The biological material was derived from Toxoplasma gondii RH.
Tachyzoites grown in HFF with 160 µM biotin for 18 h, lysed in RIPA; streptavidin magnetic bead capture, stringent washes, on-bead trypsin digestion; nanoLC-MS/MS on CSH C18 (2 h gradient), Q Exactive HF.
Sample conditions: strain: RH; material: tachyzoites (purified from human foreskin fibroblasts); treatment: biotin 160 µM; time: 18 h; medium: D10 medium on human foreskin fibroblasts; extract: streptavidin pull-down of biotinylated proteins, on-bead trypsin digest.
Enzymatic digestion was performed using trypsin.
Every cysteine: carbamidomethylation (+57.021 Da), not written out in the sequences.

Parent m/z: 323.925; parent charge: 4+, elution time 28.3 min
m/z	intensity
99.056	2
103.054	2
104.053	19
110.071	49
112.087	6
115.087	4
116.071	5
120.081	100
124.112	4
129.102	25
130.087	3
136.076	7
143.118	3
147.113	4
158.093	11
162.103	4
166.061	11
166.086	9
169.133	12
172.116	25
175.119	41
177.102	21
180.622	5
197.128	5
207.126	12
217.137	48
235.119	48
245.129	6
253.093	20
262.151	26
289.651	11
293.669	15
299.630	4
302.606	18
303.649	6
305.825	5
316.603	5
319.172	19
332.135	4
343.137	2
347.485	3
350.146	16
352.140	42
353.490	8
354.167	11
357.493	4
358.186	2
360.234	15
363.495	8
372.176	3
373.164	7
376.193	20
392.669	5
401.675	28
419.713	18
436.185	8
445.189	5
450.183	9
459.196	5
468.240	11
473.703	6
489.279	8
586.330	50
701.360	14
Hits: {"IMLPHDPEGKR": 0.99}
PTMs: none
Molecular formula: C56H93N17O16S
Explained intensity: 35%
Ion assignments:
ion	m/z
y5	586.330
imm H	110.071
a2	217.137
y1	175.119
imm M	104.053
y7++	419.713
internal-PHD	350.146
y3	360.234
y5++	293.669
y6	701.360
y1-NH3	158.093
y8++	468.240
y4	489.279
b2	245.129
imm R-NH3	112.087
y3++	180.622